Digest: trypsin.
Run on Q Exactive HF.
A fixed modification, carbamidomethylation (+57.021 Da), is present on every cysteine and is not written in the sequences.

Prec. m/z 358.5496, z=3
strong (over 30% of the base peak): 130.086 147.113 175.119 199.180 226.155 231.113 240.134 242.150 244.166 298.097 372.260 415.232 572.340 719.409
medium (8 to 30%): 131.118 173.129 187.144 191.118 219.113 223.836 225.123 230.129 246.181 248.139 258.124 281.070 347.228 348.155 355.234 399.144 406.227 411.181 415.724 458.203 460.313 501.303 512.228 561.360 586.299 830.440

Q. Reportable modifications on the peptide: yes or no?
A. No, none to report.

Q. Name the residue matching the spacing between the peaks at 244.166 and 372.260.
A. The difference is 128.094, which corresponds to lysine (K), residue mass 128.095.

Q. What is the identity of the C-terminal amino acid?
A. That is lysine (K).

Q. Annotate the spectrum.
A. y1+ = 147.11, y2+ = 244.17, y3+ = 372.26, y4+ = 501.30, y5+ = 572.34, y6+ = 719.41, b3+ = 355.23, y1-NH3+ = 130.09, y2-H2O+ = 226.16, y4-H2O++ = 242.15, y7-NH3+ = 830.44, y7-H2O++ = 415.23, y7-NH3++ = 415.72, a2+ = 199.18, internal FA-CO = 191.12, internal FA = 219.11, internal FAE = 348.16

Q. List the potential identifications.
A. {"IIQFAEKPK": "99%"}